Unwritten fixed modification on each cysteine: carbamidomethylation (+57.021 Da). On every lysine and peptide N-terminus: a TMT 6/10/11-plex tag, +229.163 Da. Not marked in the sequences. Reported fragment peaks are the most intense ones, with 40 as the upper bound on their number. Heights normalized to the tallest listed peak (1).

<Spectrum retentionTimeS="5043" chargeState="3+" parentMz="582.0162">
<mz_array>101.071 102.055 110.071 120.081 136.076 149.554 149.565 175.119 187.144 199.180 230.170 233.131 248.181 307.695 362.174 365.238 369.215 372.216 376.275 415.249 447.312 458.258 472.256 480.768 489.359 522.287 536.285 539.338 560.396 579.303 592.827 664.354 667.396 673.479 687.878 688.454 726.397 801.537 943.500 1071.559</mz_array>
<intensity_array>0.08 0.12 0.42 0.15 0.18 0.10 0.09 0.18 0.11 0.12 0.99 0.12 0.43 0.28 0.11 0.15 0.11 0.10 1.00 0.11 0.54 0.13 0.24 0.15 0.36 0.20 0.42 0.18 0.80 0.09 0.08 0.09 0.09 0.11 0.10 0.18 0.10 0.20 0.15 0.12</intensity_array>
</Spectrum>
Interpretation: RLDEAEQLALK 0.50 / RLDEAEQIALK 0.50
The I/L forms fit the peaks equally well.
What each peak is for the first candidate:
376.275	y1
489.359	y2
560.396	y3
673.479	y4
801.537	y5
307.695	b3^2
372.216	b4^2
943.500	b6
472.256	b6^2
1071.559	b7
536.285	b7^2
592.827	b8^2
726.397	b4-NH3
101.071	immonium Q
102.055	immonium E
230.170	tag ion

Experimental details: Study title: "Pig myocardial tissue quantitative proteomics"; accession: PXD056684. The biological material was derived from Sus scrofa domesticus. The study asks how low cumulative doses of doxorubicin affect the myocardium of pigs with pre-existing left ventricular pressure overload from aortic banding. Sixteen pigs were split into control, doxorubicin, banding and banding plus doxorubicin groups, and the heart tissue was analysed by TMT10plex quantitative proteomics, with groups mixed within each multiplex run. Myocardial proteins were digested with trypsin on 30K filters and labelled with TMT10plex. Peptides were separated on a 50 cm C18 nano-column with a 300 min gradient and analysed on an Orbitrap Fusion by DDA with HCD fragmentation. The sample: strain: Large White; material: myocardial tissue. The sample was digested using trypsin. Instrument used: Orbitrap Fusion. Fragmentation used: HCD.